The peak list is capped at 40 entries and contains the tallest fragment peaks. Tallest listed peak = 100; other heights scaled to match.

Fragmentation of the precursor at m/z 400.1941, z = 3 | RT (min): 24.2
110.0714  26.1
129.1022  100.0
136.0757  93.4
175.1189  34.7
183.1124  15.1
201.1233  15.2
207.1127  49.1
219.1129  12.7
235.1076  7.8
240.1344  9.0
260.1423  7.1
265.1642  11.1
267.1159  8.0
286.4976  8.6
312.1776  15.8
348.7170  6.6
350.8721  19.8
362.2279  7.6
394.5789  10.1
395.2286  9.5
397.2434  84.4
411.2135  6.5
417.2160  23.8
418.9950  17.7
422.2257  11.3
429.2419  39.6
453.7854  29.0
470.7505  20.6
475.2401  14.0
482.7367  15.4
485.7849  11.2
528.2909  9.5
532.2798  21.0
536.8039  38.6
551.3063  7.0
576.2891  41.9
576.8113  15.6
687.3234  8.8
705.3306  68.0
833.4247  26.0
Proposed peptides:
- AYMKETYHR (confidence 0.99)
PTMs: none
Formula: C53H79N15O15S
Calculated mass: 1197.5601 Da
Share of listed intensity explained: 44%
Cleavages seen: 7 of 8
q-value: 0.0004
Protein's organism: Homo sapiens
Observed mass: 1197.560 Da
Residues the ladder does not order: A1-Y2
Explained peaks: {"175.1189": "y1+", "312.1776": "y2+", "475.2401": "y3+", "576.2891": "y4+", "705.3306": "y5+", "833.4247": "y6+", "417.2160": "y6++", "482.7367": "y7++", "235.1076": "b2+", "687.3234": "y5-H2O+", "207.1127": "a2+", "260.1423": "MK internal", "110.0714": "H immonium", "136.0757": "Y immonium"}

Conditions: Sampled organism(s): Homo sapiens. Conditions of this sample: extract: HLA-I bound peptides (immunoprecipitation). No enzymatic digestion preceded the measurement of these peptides. MS2 spectra: HCD, acquired on Orbitrap Fusion Lumos.